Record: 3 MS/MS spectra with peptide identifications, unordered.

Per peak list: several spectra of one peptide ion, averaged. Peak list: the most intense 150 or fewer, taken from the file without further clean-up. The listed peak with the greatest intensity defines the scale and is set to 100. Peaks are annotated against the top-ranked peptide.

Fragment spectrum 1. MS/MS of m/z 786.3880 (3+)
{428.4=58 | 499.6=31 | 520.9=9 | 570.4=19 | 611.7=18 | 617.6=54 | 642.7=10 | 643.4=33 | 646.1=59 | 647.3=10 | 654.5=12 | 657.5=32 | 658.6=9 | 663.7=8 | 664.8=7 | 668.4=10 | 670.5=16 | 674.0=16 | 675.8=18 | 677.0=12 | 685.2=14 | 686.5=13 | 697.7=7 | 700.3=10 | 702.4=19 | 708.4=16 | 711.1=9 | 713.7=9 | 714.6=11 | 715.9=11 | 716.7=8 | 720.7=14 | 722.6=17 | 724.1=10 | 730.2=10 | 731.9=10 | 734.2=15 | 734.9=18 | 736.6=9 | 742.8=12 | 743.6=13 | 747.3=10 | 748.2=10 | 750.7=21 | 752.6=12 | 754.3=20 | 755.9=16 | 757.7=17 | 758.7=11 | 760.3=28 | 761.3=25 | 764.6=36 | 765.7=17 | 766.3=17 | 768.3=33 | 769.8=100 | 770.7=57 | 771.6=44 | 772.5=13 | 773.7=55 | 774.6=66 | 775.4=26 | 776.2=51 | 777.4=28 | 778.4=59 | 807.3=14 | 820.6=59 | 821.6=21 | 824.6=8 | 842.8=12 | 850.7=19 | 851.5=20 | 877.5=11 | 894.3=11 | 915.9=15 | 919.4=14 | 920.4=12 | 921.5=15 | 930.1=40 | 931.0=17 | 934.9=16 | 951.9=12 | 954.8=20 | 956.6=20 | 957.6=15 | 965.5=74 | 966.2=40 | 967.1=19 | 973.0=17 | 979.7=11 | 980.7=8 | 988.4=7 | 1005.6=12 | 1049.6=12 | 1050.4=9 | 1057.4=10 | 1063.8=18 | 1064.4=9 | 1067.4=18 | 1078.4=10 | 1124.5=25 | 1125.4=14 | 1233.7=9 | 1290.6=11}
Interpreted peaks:
428.4 → y4
499.6 → y5 +A
570.4 → y6 +A
657.5 → y7 +S
820.6 → y8 +Y
1233.7 → y12
617.6 → y12^2+
1290.6 → y13 +G
646.1 → y13^2+
702.4 → y14^2+ +L
776.2 → y15^2+ +F
708.4 → b6
611.7 → b11^2+
769.8 → b14^2+ +GC(cam)V
930.1 → b17^2+ +YSA
965.5 → b18^2+ +A
1063.8 → b20^2+ +PV
1049.6 → b9-18
658.6 → y7 isotope
821.6 → y8 isotope
1050.4 → b9-18 isotope
Putative peptide: WEHSPAVFLGPGC(cam)VYSAAPVGR - 99%
Modifications: carbamidomethylation on C13
Molecular formula: C108H157N29O29S
Cleavages seen: 12 of 21
Order taken from the database: W1-A6, G12-V14, P19-V20, G21-R22

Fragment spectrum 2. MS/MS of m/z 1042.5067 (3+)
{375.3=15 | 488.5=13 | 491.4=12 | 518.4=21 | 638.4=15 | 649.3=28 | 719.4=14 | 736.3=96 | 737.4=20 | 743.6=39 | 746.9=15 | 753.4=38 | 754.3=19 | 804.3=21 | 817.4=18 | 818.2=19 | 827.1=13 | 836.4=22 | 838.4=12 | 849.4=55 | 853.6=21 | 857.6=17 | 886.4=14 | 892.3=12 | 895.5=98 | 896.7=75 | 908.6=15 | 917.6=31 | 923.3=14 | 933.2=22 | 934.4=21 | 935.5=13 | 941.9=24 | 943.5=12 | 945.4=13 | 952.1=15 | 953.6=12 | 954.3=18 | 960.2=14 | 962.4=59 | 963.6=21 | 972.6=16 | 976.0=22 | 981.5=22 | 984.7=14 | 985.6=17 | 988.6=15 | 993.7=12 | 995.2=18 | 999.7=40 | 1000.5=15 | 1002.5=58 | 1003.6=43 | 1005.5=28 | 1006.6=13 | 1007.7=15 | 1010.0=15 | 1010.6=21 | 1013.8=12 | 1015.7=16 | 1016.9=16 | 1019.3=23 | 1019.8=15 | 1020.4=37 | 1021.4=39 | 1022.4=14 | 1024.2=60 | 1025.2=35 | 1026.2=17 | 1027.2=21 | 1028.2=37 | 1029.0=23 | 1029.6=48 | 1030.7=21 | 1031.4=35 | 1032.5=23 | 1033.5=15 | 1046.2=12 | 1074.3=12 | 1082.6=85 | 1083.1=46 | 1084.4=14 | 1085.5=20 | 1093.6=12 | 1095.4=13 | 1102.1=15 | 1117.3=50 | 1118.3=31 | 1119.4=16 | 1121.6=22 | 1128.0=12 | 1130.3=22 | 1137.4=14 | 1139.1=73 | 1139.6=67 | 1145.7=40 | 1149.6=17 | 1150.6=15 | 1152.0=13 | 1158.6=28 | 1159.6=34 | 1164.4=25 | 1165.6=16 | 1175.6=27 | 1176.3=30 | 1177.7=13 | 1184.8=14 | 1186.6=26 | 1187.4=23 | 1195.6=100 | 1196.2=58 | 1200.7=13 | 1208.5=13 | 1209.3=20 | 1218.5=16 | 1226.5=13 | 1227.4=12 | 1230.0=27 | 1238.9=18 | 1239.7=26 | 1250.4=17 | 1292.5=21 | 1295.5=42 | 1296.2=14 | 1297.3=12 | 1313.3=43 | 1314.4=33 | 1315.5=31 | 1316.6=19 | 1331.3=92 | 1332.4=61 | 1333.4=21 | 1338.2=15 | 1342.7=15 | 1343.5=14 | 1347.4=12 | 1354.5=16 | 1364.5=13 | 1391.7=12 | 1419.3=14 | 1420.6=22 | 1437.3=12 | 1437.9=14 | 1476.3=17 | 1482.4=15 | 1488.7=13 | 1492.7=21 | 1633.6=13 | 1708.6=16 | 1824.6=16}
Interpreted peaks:
518.4 → y4
649.3 → y5 +M
736.3 → y6 +S
849.4 → y7 +L
962.4 → y8 +I
1175.6 → y10 +NV
1391.7 → y12 +DT
1492.7 → y13 +T
746.9 → y13^2+
853.6 → y15^2+ +NV
917.6 → y16^2+ +Q
981.5 → y17^2+ +Q
1102.1 → y19^2+ +QL
1145.7 → y20^2+ +S
836.4 → b7
923.3 → b8 +S
1292.5 → b11 +QLQ
1420.6 → b12 +Q
817.4 → b14^2+ +NV
976.0 → b17^2+ +TDT
1082.6 → b19^2+ +NV
1139.1 → b20^2+ +I
1195.6 → b21^2+ +L
1419.3 → b25^2+
1476.3 → b26^2+ +N
1158.6 → y10-17
1024.2 → b18-18^2+
737.4 → y6 isotope
963.6 → y8 isotope
Putative peptide: TLYDTELSQLQQNVTDTNVILSMDNNR - 90%
Modifications: none
Molecular formula: C130H213N37O50S
Cleavages seen: 15 of 26
Order taken from the database: T1-L7, Q9-L10, N13-V14, D16-T17, N18-V19, D24-N25

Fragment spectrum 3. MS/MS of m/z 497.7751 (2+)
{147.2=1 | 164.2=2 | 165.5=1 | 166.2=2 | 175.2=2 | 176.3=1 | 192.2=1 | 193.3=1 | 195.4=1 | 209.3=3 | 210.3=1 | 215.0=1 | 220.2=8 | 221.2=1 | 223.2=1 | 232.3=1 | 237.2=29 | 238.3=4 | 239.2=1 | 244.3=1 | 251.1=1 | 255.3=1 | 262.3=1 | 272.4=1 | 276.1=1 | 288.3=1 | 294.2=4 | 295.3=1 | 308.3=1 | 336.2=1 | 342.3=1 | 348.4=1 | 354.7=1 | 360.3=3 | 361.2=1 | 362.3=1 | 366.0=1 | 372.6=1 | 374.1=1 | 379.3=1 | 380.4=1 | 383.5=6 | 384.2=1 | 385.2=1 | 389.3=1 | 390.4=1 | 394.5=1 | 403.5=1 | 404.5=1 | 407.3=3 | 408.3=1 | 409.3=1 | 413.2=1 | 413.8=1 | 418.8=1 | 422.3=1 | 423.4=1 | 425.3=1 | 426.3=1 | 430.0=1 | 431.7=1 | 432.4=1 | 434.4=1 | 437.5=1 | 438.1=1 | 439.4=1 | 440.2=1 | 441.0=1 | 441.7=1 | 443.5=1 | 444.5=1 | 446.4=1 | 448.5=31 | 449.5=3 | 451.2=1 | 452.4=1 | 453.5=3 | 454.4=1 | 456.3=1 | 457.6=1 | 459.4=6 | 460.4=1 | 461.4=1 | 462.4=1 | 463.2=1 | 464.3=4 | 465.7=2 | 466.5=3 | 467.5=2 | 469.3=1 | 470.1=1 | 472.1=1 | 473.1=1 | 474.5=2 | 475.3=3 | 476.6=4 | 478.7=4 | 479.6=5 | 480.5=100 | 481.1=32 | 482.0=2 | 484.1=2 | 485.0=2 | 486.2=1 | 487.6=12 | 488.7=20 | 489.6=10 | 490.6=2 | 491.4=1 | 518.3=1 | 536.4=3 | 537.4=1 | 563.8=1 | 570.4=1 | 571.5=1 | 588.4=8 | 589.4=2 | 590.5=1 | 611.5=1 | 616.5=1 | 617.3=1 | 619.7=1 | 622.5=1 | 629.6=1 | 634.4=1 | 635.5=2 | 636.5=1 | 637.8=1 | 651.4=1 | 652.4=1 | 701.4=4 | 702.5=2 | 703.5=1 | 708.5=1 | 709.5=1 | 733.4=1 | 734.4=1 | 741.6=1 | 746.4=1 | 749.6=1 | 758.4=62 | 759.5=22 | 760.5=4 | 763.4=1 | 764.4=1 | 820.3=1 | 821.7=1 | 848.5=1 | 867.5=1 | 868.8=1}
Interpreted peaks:
360.3 → y3 +QGR
459.4 → y4 +V
588.4 → y5 +E
701.4 → y6 +L
758.4 → y7 +G
448.5 → y8^2+ +H
237.2 → b2 +VH
294.2 → b3 +G
407.3 → b4 +L
536.4 → b5 +E
635.5 → b6 +V
209.3 → a2
488.7 → p-18^2+
408.3 → b4 isotope
460.4 → y4 isotope
537.4 → b5 isotope
589.4 → y5 isotope
636.5 → b6 isotope
702.5 → y6 isotope
759.5 → y7 isotope
Putative peptide: VHGLEVQGR - 99%
Modifications: none
Molecular formula: C42H71N15O13
Cleavages seen: 6 of 8
Order taken from the database: Q7-R9

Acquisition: Organism(s): Rattus norvegicus. Which fragmentation method? CID. Fragment m/z values are accurate only to about 0.5.